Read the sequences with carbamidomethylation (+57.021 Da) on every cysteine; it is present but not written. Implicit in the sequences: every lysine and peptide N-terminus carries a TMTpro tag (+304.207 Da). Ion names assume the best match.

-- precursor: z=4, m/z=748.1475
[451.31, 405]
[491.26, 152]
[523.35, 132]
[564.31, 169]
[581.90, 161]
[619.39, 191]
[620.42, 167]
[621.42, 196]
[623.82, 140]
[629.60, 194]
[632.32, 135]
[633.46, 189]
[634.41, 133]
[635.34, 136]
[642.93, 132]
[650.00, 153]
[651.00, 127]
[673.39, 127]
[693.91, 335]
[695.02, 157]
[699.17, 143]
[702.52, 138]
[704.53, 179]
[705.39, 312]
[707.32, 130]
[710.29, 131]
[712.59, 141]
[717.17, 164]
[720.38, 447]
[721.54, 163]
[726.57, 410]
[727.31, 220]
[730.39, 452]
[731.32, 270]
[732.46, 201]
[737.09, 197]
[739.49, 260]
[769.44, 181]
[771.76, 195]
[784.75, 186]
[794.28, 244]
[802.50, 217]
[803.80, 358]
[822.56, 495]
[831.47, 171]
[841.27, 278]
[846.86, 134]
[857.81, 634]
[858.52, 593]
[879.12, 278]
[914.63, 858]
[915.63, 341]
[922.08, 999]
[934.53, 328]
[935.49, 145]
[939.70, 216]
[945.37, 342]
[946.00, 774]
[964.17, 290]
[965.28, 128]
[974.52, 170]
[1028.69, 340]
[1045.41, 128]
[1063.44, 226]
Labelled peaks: {"y9": 934.53, "y10 +E": 1063.44, "y14^2": 702.52, "y16^2 +SL": 802.50, "b3 +AQE": 633.46, "b6 +VLE": 974.52, "b9^2 +FHQ": 693.91, "b12^2 +SLG": 822.56, "b14^2 +AL": 914.63, "b15^2 +V": 964.17, "b16^2 +E": 1028.69, "b20^3": 803.80, "b23^3 +LLE": 922.08, "y5-18": 564.31, "y9 M+1": 935.49}
Possible identities: {"AQEVLEFHQSLGALVEGTGHLLEAH": "99%"}
Elemental formula: C127[13C]7H210N34[15N]2O41
Theoretical neutral mass: 2988.5630 Da
From protein: Retinol-binding protein 3 (RBP3, P10745)
Residues: 626-650
Taxon: Homo sapiens

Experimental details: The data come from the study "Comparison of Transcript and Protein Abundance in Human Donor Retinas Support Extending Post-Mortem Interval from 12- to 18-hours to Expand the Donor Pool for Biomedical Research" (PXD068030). The analysed material came from Homo sapiens. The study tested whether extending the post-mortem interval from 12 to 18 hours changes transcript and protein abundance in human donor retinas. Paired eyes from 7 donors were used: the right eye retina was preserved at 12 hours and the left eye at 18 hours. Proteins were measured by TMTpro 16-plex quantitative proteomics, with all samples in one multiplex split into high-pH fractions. Conditions of this sample: material: retina (macular punch inferior to fovea); mixed in multiplex: post-mortem interval 12 h and 18 h, 7 donors; fraction: high pH fraction 31% acetonitrile. Proteolysis was carried out with trypsin. Acquisition details: instrument Orbitrap Eclipse, fragmentation CID. MS2 resolution: low (0.5 m/z tolerance).